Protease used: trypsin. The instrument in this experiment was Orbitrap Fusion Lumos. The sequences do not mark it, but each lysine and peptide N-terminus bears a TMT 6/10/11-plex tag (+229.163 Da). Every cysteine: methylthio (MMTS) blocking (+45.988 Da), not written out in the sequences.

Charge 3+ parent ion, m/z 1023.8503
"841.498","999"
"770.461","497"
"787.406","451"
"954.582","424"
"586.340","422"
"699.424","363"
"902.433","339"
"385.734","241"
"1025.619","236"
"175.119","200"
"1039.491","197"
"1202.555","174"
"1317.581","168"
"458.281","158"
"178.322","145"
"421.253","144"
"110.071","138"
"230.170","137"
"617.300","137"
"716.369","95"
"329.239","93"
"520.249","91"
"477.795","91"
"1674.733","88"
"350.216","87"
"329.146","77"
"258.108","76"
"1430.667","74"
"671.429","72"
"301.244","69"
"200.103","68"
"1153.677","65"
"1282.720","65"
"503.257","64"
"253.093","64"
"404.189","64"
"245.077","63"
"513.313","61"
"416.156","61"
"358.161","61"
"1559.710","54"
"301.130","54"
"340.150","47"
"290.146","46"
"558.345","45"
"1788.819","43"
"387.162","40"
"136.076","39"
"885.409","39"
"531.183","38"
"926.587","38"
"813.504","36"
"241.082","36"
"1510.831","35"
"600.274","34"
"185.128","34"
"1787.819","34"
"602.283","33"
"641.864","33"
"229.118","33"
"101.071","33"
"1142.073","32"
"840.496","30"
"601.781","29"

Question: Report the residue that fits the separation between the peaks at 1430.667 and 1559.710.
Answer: The gap equals 129.043 and corresponds to glutamate (E), which has a residue mass of 129.043.

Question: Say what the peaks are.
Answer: 175.119 (y1 +R) | 290.146 (y2 +D) | 404.189 (y3 +N) | 503.257 (y4 +V) | 617.300 (y5 +N) | 716.369 (y6 +V) | 787.406 (y7 +A) | 902.433 (y8 +D) | 1039.491 (y9 +H) | 520.249 (y9++) | 1202.555 (y10 +Y) | 601.781 (y10++) | 1317.581 (y11 +D) | 1430.667 (y12 +L) | 1559.710 (y13 +E) | 1674.733 (y14 +N[+0.9840]) | 1787.819 (y15 +L) | 329.239 (b1 +V) | 458.281 (b2 +E) | 586.340 (b3 +Q) | 699.424 (b4 +I) | 770.461 (b5 +A) | 841.498 (b6 +A) | 954.582 (b7 +I) | 1025.619 (b8 +A) | 1153.677 (b9 +Q) | 1282.720 (b10 +E) | 1510.831 (b12 +LN[+0.9840]) | 1142.073 (b18++) | 387.162 (y3-NH3) | 600.274 (y5-NH3) | 885.409 (y8-NH3) | 301.244 (a1) | 558.345 (a3) | 671.429 (a4) | 813.504 (a6) | 926.587 (a7) | 185.128 (int(IA)) | 200.103 (int(AQ)) | 229.118 (int(LN[+0.9840])) | 245.077 (int(N[+0.9840]E)) | 253.093 (int(HD)) | 258.108 (int(EQ)) | 301.130 (int(YH)) | 329.146 (int(AQE)) | 340.150 (int(ELN[+0.9840]-H2O)) | 358.161 (int(ELN[+0.9840])) | 416.156 (int(DYH)) | 531.183 (int(DYHD)) | 101.071 (immonium Q) | 110.071 (immonium H) | 136.076 (immonium Y) | 230.170 (intact tag) | 602.283 (y10++ isotope) | 1788.819 (y15 isotope)

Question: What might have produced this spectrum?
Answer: VEQIAAIAQELN[+0.9840]ELDYHDAVNVNDR
ID confidence: very high

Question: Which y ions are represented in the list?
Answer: y1, y2, y3, y4, y5, y6, y7, y8, y9, y10, y11, y12, y13, y14 and y15.

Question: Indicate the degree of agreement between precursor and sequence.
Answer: That is an error of +1.2 ppm, since the calculated m/z is 1023.8491.